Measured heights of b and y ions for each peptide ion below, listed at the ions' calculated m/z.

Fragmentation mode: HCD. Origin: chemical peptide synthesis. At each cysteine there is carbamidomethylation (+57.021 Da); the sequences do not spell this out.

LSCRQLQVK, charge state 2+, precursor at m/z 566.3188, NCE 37
147.1128 646 y1
201.1234 154 b2
246.1812 354 y2
323.1605 106 b5^2
374.2398 43 y3
379.7025 109 b6^2
443.7318 86 b7^2
466.2607 33 y7^2
509.7768 199 y8^2
517.2551 210 b4
615.3824 34 y5
645.3137 378 b5
758.3978 517 b6
886.4564 999 b7
931.5142 99 y7
985.5248 166 b8
1018.5462 184 y8

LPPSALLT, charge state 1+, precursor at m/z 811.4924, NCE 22
211.1441 65 b2
308.1969 12 b3
395.2289 31 b4
417.2708 2 y4
466.2660 176 b5
579.3501 506 b6
601.3555 124 y6
692.4341 999 b7
698.4083 240 y7

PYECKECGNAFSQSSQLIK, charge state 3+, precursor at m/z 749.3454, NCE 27
147.1128 222 y1
260.1969 127 y2
261.1234 257 b2
373.2809 44 y3
390.1660 146 b3
512.6968 41 b8^2
550.1966 138 b4
569.7183 59 b9^2
588.3715 72 y5
605.2368 370 b10^2
678.2916 50 b5
678.7710 119 b11^2
722.2870 63 b12^2
803.4622 290 y7
890.4942 999 y8
928.9351 187 y16^2
993.4564 528 y17^2
1037.5626 490 y9
1074.9880 458 y18^2
1108.5997 206 y10
1209.4663 141 b10

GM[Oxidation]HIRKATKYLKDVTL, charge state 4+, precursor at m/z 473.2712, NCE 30
132.1019 999 y1
205.0641 67 b2
233.1496 284 y2
306.1577 32 b5^2
342.1230 67 b3
347.1992 75 b9^3
370.2052 73 b6^2
401.5536 104 b10^3
405.7238 95 b7^2
426.2473 67 y7^2
439.2483 48 b11^3
447.2449 32 y4
455.2071 35 b4
456.2476 52 b8^2
479.2926 37 y12^3
481.9466 76 b12^3
516.9872 48 y13^3
520.2889 477 b13^3
520.2951 477 b9^2
553.3117 456 b14^3
562.6735 205 y14^3
575.3399 132 y5
576.3372 64 y10^2
586.9943 674 b15^3
601.8268 55 b10^2
658.3688 93 b11^2
688.4240 65 y6
722.4163 85 b12^2
779.9297 82 b13^2
829.4640 27 b14^2

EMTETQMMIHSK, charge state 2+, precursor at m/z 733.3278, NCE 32
147.1128 116 y1
234.1448 500 y2
261.0904 364 b2
362.1380 151 b3
371.2037 999 y3
437.7173 20 y7^2
484.2878 346 y4
488.2411 97 y8^2
491.1806 49 b4
552.7625 33 y9^2
592.2283 42 b5
603.2863 125 y10^2
615.3283 413 y5
668.8065 46 y11^2
720.2869 22 b6
746.3688 611 y6
851.3274 40 b7
874.4274 354 y7
975.4750 785 y8
982.3679 20 b8
1104.5176 343 y9
1205.5653 477 y10
1232.5109 20 b10

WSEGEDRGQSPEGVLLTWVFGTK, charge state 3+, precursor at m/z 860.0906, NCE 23
147.1128 52 y1
248.1605 15 y2
274.1186 98 b2
305.1819 74 y3
403.1612 22 b3
452.2504 94 y4
523.2203 31 b9^2
532.8106 33 y9^2
551.3188 62 y5
566.7363 44 b10^2
679.7840 88 b12^2
708.2947 179 b13^2
723.9032 222 y13^2
737.3981 172 y6
757.8290 356 b14^2
767.4192 79 y14^2
814.3710 305 b15^2
838.4457 433 y7
859.9592 999 y16^2
870.9130 107 b16^2
921.4368 45 b17^2
951.5298 324 y8
995.5233 46 y18^2
1014.4765 32 b18^2
1045.4333 49 b9
1064.6139 316 y9
1088.5553 91 y20^2
1132.4653 107 b10
1153.0765 135 y21^2
1163.6823 33 y10
1196.5927 70 y22^2
1220.7037 57 y11
1446.7991 32 y13

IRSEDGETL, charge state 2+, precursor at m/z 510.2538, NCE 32
132.1019 297 y1
233.1496 338 y2
270.1924 46 b2
329.6614 12 b6^2
357.2245 15 b3
444.7065 40 b8^2
486.2671 62 b4
601.2940 288 b5
658.3155 283 b6
787.3581 999 b7
888.4058 258 b8

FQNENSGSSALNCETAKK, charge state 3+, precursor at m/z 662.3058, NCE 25
147.1128 13 y1
275.2078 4 y2
276.1343 193 b2
390.1772 23 b3
425.7080 14 y7^2
447.2926 5 y4
482.2500 10 y8^2
517.7686 9 y9^2
519.2198 15 b4
561.2846 13 y10^2
576.3351 3 y5
604.8006 14 y11^2
633.3113 47 y12^2
676.8274 63 y13^2
720.2947 3 b6
733.8488 137 y14^2
736.3658 13 y6
798.3701 124 y15^2
850.4088 36 y7
855.3916 999 y16^2
919.4209 46 y17^2
919.9023 14 b17^2
963.4928 23 y8
1034.5299 11 y9
1121.5619 13 y10
1208.5940 3 y11
1249.5443 4 b12
1265.6155 4 y12
1352.6475 5 y13
1466.6904 4 y14

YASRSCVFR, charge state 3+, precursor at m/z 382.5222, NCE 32
175.1190 228 y1
235.1077 22 b2
283.1401 2 b5^2
322.1397 4 b3
322.1874 91 y2
412.7134 23 y6^2
421.2558 53 y3
456.2294 465 y7^2
491.7480 999 y8^2
581.2864 56 y4
668.3185 184 y5
725.3035 2 b6

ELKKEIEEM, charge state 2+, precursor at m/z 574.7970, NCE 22
150.0583 604 y1
243.1339 275 b2
279.1009 406 y2
408.1435 147 y3
453.7337 306 y7^2
500.2715 999 b8^2
510.2757 874 y8^2
628.3665 148 b5
741.4505 309 b6
778.3651 390 y6
870.4931 700 b7
906.4601 405 y7
999.5357 364 b8

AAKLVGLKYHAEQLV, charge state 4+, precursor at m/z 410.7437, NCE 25
118.0863 253 y1
143.0815 27 b2
231.1703 21 y2
271.1765 23 b3
327.2209 16 b7^2
361.2221 15 b10^3
384.2605 81 b4
384.9011 17 b11^3
427.9153 167 b12^3
470.6015 999 b13^3
483.3289 82 b5
499.9644 11 y13^3
508.2962 65 b14^3
540.3504 78 b6
541.3295 85 b10^2
576.8480 51 b11^2
641.3693 300 b12^2
653.4344 63 b7
705.3986 408 b13^2
1081.6517 7 b10

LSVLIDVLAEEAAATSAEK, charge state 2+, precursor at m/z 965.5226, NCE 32
147.1128 96 y1
201.1234 149 b2
276.1554 61 y2
300.1918 676 b3
347.1925 93 y3
413.2758 660 b4
434.2245 273 y4
526.3599 118 b5
535.2722 384 y5
606.3093 347 y6
641.3868 163 b6
677.3464 323 y7
740.4553 81 b7
748.3835 257 y8
877.4261 302 y9
1006.4688 462 y10
1077.5059 999 y11
1190.5900 794 y12
1289.6583 449 y13
1404.6853 580 y14
1517.7693 243 y15
1630.8534 36 y16
1729.9219 26 y17

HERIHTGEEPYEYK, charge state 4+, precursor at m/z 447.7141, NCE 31
147.1128 235 y1
225.1225 11 b5^3
258.8050 18 b6^3
267.1088 66 b2
277.8122 36 b7^3
310.1761 421 y2
320.8264 72 b8^3
337.1801 184 b5^2
350.1711 361 y5^2
363.8406 43 b9^3
387.7039 93 b6^2
416.2146 334 b7^2
423.2099 52 b3
439.2187 193 y3
480.7359 999 b8^2
545.2573 799 b9^2
593.7836 95 b10^2
602.2820 411 y4
673.3528 114 b5
699.3348 315 y5
831.4220 15 b7
960.4646 16 b8